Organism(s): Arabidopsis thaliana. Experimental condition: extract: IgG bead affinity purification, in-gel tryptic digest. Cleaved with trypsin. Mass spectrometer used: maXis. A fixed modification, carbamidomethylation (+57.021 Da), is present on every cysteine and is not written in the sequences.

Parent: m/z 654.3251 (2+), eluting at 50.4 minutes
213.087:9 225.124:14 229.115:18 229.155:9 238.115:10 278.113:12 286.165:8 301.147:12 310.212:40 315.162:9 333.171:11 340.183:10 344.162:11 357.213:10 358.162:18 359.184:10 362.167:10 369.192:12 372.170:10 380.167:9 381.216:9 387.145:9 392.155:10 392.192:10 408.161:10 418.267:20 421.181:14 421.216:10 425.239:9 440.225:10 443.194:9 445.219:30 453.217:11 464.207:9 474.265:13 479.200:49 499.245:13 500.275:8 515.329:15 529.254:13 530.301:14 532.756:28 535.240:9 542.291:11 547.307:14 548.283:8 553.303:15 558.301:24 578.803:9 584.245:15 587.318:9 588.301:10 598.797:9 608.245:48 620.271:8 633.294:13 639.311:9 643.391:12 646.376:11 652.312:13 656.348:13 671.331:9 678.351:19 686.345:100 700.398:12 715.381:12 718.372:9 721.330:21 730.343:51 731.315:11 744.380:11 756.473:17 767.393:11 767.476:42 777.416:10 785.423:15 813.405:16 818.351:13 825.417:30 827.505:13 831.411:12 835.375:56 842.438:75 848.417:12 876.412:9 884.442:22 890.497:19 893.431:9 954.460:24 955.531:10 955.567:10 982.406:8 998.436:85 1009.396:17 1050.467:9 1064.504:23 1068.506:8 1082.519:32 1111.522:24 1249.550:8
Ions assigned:
310.212	b3
479.200	y4
587.318	b5
608.245	y5
700.398	b6
721.330	y6
818.351	y7-17
835.375	y7
998.436	y8
1111.522	y9
Interpretation: [Delta:H(2)C(2)]-IGIYNIEGCSR, 85%
Modified residues: an acetaldehyde adduct on the N-terminus; Calculated monoisotopic mass: 1306.6340 Da; Precursor mass error: +1.3 ppm; Cleavages seen: 6 of 10; Order taken from the database: I1-G2, G8-R11